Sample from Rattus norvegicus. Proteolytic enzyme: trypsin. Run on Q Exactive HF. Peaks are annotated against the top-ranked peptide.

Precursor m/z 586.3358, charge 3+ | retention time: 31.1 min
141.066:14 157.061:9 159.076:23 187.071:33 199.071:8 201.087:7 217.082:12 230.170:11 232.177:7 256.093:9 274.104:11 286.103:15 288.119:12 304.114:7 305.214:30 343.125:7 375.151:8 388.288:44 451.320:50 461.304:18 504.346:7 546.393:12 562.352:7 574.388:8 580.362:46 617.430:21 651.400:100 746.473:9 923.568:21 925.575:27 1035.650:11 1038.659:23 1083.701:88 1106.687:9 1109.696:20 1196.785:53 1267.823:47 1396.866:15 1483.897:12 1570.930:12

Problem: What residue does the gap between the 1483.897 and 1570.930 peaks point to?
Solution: Subtraction gives 87.033, which matches the residue mass of serine (S) (87.032).

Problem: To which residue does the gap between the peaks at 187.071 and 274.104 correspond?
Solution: Measured gap 87.033 versus residue mass 87.032: a match to serine (S).

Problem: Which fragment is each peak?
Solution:
451.320,y1 +K[TMTpro]
580.362,y2 +E
651.400,y3 +A
1083.701,y4 +K[TMTpro]
1196.785,y5 +L
1267.823,y6 +A
1396.866,y7 +E
1483.897,y8 +S
1570.930,y9 +S
187.071,b2 +GE
274.104,b3 +S
562.352,y2-H2O
256.093,b3-H2O
343.125,b4-H2O
159.076,a2
199.071,int(ES-H2O)
201.087,int(EA)
217.082,int(ES)
286.103,int(ESS-H2O)
288.119,int(SEA)
304.114,int(ESS)
375.151,int(SSEA)
504.346,int(K[TMTpro]A)
546.393,int(LK[TMTpro])
617.430,int(ALK[TMTpro])
746.473,int(EALK[TMTpro])
305.214,intact tag

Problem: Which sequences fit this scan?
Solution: GESSEALK[TMTpro]AEK[TMTpro]
Assignment confidence: 99%

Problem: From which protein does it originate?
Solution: Microtubule-associated protein 1A (Map1a, P34926), residues 382 to 392 (other genes whose proteins hold it: 2).

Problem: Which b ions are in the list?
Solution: b2 and b3.

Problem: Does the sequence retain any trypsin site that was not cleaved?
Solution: 1, C-terminal to K8.